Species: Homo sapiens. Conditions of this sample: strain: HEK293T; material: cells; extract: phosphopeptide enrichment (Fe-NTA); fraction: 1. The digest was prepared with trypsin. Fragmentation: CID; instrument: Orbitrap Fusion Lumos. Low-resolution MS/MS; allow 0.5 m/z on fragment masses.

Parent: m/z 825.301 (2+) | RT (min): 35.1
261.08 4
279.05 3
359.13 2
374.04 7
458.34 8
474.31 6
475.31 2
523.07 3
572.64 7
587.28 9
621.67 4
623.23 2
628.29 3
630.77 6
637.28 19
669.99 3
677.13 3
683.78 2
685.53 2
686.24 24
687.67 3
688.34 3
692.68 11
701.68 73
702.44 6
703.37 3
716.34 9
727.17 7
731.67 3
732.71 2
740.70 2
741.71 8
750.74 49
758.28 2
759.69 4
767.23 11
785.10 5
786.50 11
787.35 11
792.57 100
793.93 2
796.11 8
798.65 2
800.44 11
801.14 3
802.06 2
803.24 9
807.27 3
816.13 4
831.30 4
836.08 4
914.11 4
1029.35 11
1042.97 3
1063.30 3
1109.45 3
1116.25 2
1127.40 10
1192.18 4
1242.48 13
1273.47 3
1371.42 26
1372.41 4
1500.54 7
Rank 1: [+229.1629]-EVEEDS[+79.9663]EDEEM [0.99]
Bonds covered: 9 of 10
Source protein: Nucleolin (NCL, P19338)
Species: Homo sapiens
Observed mass: 1648.587 Da
Order not shown by the fragments: S6-E7
Assigned peaks:
701.68: b10-98(2+)
1371.42: b9
1242.48: b8
1029.35: b7-98
1127.40: b7
716.34: b4
587.28: b3
458.34: b2
1500.54: b10
831.30: b5
1372.41: b9+i
261.08: y2-18
801.14: y6-18
279.05: y2
1109.45: b7-18
1063.30: y8
688.34: a4
1273.47: b9-98
523.07: y4
359.13: b1